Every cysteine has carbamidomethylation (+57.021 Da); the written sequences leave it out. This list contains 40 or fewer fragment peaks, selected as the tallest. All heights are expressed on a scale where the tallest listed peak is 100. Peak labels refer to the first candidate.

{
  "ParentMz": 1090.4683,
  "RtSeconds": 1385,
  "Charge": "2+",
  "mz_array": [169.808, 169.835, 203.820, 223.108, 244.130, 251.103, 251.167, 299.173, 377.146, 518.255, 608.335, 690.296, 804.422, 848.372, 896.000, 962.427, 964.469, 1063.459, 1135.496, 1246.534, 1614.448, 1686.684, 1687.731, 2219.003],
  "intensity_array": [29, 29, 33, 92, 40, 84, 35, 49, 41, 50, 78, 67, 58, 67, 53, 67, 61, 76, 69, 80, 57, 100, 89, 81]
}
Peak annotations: [(1686.684, "y15"), (223.108, "a2"), (251.103, "b2"), (1063.459, "y10"), (690.296, "y6"), (962.427, "y9"), (848.372, "y8"), (518.255, "y4"), (377.146, "b4-H2O"), (244.130, "int(SGV)")]
What it could be: {"SYSGVYTCQATNSAGDNEQK": "90%"}
Formula: C88H134N26O37S; Monoisotopic mass: 2178.9124 Da; Error: +4.4 ppm; Explained intensity: 46%; Bond coverage: 7 of 19; Neutral mass: 2178.922 Da

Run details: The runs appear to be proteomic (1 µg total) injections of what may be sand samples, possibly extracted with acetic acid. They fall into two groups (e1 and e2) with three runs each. Proteolysis was carried out with trypsin. The data were collected using HCD fragmentation.